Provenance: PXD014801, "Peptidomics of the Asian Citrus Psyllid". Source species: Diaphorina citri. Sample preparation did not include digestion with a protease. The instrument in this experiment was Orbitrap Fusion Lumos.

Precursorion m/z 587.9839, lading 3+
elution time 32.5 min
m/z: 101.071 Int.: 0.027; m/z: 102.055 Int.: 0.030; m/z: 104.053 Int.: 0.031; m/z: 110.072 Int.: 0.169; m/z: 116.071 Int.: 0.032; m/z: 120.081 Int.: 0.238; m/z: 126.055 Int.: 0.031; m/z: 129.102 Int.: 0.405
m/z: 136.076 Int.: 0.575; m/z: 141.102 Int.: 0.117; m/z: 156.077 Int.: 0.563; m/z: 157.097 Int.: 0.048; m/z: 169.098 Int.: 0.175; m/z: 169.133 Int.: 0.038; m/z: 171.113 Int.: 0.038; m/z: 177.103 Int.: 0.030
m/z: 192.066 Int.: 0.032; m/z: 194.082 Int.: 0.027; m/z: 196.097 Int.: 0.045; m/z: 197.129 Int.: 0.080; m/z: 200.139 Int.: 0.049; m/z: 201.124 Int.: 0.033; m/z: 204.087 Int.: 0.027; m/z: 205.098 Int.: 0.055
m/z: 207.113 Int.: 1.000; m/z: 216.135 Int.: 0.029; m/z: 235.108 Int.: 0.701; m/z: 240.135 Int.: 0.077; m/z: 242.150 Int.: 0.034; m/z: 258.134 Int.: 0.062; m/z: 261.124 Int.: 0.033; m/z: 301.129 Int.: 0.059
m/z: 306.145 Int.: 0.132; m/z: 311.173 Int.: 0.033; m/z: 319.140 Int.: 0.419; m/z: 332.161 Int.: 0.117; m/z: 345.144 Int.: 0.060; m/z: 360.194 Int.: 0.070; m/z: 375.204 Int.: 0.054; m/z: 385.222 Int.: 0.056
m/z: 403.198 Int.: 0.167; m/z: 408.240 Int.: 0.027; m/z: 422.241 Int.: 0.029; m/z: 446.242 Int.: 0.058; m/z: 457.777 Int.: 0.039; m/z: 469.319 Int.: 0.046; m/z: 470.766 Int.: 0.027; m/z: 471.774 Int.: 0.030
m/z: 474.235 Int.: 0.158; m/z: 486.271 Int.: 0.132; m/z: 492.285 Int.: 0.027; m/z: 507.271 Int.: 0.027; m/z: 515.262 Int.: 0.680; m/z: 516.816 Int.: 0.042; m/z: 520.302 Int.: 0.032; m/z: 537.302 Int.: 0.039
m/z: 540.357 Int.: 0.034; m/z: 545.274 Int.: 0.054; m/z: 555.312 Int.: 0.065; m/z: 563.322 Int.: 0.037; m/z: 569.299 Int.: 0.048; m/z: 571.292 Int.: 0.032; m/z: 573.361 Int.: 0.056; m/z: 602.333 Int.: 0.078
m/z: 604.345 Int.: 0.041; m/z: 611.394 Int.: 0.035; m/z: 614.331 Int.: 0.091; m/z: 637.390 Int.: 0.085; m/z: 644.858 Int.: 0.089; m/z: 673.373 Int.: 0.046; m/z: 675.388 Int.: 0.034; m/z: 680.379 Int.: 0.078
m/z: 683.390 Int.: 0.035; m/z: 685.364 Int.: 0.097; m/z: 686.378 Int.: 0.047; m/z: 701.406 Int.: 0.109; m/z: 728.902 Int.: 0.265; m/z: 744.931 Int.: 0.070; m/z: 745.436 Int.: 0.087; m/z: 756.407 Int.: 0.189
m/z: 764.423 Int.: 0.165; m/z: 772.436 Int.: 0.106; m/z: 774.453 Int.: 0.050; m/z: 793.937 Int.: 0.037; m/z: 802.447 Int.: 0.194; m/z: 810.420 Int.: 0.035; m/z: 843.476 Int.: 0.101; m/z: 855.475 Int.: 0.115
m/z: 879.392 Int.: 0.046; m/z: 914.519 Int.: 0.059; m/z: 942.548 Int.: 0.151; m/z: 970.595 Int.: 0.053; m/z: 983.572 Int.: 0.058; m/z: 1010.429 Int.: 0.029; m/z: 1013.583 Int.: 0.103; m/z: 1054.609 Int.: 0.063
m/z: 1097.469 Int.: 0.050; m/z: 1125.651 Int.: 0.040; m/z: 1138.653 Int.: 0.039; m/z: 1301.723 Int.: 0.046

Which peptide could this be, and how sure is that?
  AYAPAYAAKVAAVPVYH | very high

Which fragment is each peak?
207.11 a2+, 235.11 b2+, 515.26 y4+, 136.08 Imm-Y, 156.08 y1+, 319.14 y2+, 728.90 y14++, 756.41 y7+, 169.10 internal AP, 110.07 Imm-H, 403.20 b4+, 764.42 y15++, 474.24 b5+, 486.27 y14+++, 306.15 b3+, 141.10 internal AP-CO, 332.16 internal YAP, 855.48 y8+, 685.36 y6+, 614.33 y5+, 644.86 y12++, 197.13 internal VP, 602.33 internal PAYAAK, 680.38 y13++, 240.14 internal APA, 360.19 internal PVY, 1054.61 y10+, 258.13 y4++, 301.13 y2-H2O+, 446.24 a5+, 983.57 y9+, 375.20 a4+, 200.14 internal AK, 1125.65 y11+, 169.13 internal VP-CO, 171.11 internal VA, 563.32 y11++, 242.15 internal VAA, 492.29 y9++